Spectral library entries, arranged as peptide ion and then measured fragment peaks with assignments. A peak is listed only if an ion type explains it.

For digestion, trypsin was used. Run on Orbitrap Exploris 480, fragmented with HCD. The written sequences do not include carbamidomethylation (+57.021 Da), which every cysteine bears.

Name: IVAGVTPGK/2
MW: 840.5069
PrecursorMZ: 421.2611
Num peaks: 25
129.1024 6 y_1-H2O
130.0861 2 y_1-NH3
143.1183 3 int. VA-CO
147.1132 7 y_1
155.0826 1 int. PG
171.1129 3 int. VA
183.1131 1 int. VT-H2O
185.1650 93 a_2
186.1238 2 y_2-H2O
201.1232 2 int. VT
204.1344 10 y_2
213.1598 29 b_2
228.1343 6 int. VAG
258.1438 2 int. GVT
283.1768 6 y_3-H2O
284.1959 2 b_3
301.1870 100 y_3
329.1821 7 int. AGVT
384.2250 2 y_4-H2O
402.2343 16 y_4
540.3145 1 y_6-H2O
558.3248 13 y_6
611.3522 5 y_7-H2O
629.3616 61 y_7
728.4302 12 y_8
Probability: 0.99

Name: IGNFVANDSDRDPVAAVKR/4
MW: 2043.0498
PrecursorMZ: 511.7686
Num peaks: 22
120.0807 60 immonium F
143.1180 20 a_2
171.1130 20 b_2
172.0715 20 int. GN
175.1189 32 y_1
186.0876 6 int. AN
262.1176 7 int. NF
285.1556 13 b_3
319.1406 12 int. GNF
438.2745 18 int. PVAAV
473.3202 10 y_4
506.3087 10 y_9++
544.3570 25 y_5
607.3364 19 y_11++
664.8505 13 y_12++
721.8717 29 y_13++
740.4808 13 y_7
748.8768 10 y_14-NH3++
757.3903 100 y_14++
777.3704 11 b_15-H2O++
806.9232 37 y_15++
880.4588 9 y_16++
Probability: 0.99

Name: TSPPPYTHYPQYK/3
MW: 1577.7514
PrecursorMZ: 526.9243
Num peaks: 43
129.1022 21 y_1-H2O
130.0862 9 y_1-NH3
136.0759 39 immonium Y
147.1127 17 y_1
161.0923 82 a_2
167.1185 7 int. PP-CO
189.0872 38 b_2
195.1129 12 int. PP
226.1187 14 int. PQ
233.1272 9 int. PY-CO
261.1231 6 int. PY
292.1665 4 y_2-H2O
310.1764 22 y_2
389.1830 7 int. YPQ
418.2094 5 y_6++
431.8798 15 y_10+++
432.2139 16 y_10+++ isotope
459.2276 4 int. PPYT
464.2316 22 y_11+++
468.7321 4 y_7++
535.2867 63 y_4
541.2617 6 y_8-H2O++
541.7589 7 y_8-H2O++ isotope
550.2687 6 y_8++
556.2764 4 int. PPPYT
589.7889 6 y_9-H2O++
590.2830 5 y_9-NH3++
596.2799 9 int. PPYTH
598.7905 47 y_9++
638.3137 4 y_10-H2O++
638.8145 6 y_10-H2O++ isotope
647.3170 100 y_10++
662.2947 11 int. PYTHY
693.3347 11 int. PPPYTH
695.8466 15 y_11++
698.3511 19 y_5
759.3510 15 int. PPYTHY
835.4141 9 y_6
936.4500 11 y_7
1081.5066 5 y_8-H2O
1099.5132 7 y_8
1196.5730 26 y_9
1293.6215 6 y_10
Probability: 0.99

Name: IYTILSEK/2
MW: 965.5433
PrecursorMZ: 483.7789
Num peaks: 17
129.1021 18 y_1-H2O
130.0863 7 y_1-NH3
136.0759 100 immonium Y
147.1128 15 y_1
249.1595 47 a_2
258.1451 6 y_2-H2O
276.1565 6 y_2
277.1534 9 b_2
328.2226 5 int. TIL
360.1937 9 b_3-H2O
363.1872 32 y_3
476.2708 29 y_4
589.3585 12 y_5
690.4037 46 y_6
820.4396 6 b_7
835.4528 13 y_7-H2O
853.4716 28 y_7
Probability: 0.99